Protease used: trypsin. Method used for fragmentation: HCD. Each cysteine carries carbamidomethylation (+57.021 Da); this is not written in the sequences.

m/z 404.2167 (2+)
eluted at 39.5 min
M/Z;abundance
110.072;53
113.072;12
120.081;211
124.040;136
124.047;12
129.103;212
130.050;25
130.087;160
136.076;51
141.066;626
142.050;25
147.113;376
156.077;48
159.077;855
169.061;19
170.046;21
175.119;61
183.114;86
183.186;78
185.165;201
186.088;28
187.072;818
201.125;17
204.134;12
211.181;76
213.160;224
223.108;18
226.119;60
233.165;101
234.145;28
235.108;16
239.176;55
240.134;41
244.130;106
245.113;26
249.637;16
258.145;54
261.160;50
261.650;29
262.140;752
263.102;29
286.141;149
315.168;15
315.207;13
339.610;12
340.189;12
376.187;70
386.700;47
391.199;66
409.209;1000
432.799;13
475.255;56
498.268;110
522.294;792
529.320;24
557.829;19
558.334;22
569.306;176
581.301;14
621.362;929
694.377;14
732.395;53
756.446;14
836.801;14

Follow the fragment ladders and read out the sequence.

The precursor at m/z 404.2167, charge 2+, has a neutral mass of 806.419 Da.

y series from the C-terminal end, starting value H2O + H+ (19.018):
y1 147.113: +128.095 = K
y2 262.140: +115.027 = D
y3 409.209: +147.069 = F
y4 522.294: +113.085 = L/I
y5 621.362: +99.068 = V
The last y ion falls 186.06 short of MH+, which corresponds to maybe W, or A + D, or E + G; order not shown

The b ions, taken from the N-terminus, build up from a proton (1.007):
b ion 187.072: +186.065 = maybe W, or A + D, or E + G; order not shown
b ion 286.141: +99.069 = V

What the steps support is <186.065>VLFDK; they leave the rest open. L is written for L/I.

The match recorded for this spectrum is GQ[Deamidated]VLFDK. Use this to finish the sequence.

186.065 Da is GQ[Deamidated], whose residues add up to 186.064.
Total: 806.417 Da calculated, 806.419 Da from the precursor.

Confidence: 0.99
Interpreted peaks:
147.113,y(1)
262.140,y(2)
409.209,y(3)
522.294,y(4)
261.650,y(4) 2+
621.362,y(5)
187.072,b(2)
286.141,b(3)
129.103,y(1)-H2O
130.087,y(1)-NH3
244.130,y(2)-H2O
245.113,y(2)-NH3
391.199,y(3)-H2O
732.395,y(6)-H2O
169.061,b(2)-H2O
170.046,b(2)-NH3
159.077,a(2)
258.145,a(3)
185.165,int. VL-CO
213.160,int. VL
233.165,int. LF-CO
235.108,int. FD-CO
261.160,int. LF
263.102,int. FD
376.187,int. LFD
475.255,int. VLFD
120.081,imm. F